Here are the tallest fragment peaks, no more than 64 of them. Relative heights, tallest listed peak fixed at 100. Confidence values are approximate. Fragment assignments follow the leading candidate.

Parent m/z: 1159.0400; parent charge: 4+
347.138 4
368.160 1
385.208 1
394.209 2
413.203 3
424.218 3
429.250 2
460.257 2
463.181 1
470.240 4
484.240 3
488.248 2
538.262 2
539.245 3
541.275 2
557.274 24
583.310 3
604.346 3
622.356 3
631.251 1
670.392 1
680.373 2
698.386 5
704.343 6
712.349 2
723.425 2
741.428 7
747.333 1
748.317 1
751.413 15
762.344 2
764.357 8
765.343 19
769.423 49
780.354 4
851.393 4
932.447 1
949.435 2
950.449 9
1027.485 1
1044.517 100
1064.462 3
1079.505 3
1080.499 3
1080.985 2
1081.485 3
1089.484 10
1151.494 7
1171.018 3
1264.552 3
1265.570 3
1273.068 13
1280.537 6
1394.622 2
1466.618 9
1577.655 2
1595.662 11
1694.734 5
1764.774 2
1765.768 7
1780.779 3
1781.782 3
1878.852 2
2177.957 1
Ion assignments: 424.218 is y3 | 538.262 is y4 | 747.333 is y6-NH3 | 764.357 is y6 | 949.435 is y8 | 1577.655 is y13-NH3 | 1764.774 is y15
Shortlist: {"PSQEEM(+15.99)TKNQVSLTC(+57.02)LVKGFYPSDIAVEWESNGQPENNYK": "60%"}

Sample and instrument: In terms of species, the sample is from Homo sapiens. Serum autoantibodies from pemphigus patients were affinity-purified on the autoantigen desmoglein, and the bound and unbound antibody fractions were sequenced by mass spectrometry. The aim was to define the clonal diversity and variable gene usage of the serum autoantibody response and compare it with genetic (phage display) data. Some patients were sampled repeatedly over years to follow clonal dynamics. Recorded for this sample: material: serum antibodies; extract: desmoglein affinity column unbound fraction; method: LC-MS/MS, Q Exactive Plus. These are HCD spectra.